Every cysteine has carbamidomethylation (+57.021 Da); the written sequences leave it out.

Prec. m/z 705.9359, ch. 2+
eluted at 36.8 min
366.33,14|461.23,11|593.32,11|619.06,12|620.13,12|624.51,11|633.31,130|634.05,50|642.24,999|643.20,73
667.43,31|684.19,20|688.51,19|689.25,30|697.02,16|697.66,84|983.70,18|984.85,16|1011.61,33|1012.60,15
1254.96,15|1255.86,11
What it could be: {"RVIAVQSTGVPRK": "probable, 90%"}
Chemical formula: C61H111N21O17
Matched intensity: 13%
Bond coverage: 3 of 12
Measured neutral mass: 1409.857 Da
Order not shown by the fragments: R1-Q6, S7-V10, P11-R12
Identified fragments: b12²⁺ at 633.31; b6 at 667.43; b10 at 1011.61; b10 iso1 at 1012.60

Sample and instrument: Bacteroid proteomes of near isogenic Rhizobium leguminosarum strains were compared between pea nodules (bv. viciae A34) and common bean nodules (bv. phaseoli 4292). Absolute protein abundance was measured with a Hi3 spike-in standard, using three biological replicates each run three times. Sample conditions: material: root nodule bacteroids. Digest: trypsin. Instrument: LTQ Orbitrap, CID. Fragment masses are of low resolution, good to about 0.5 m/z.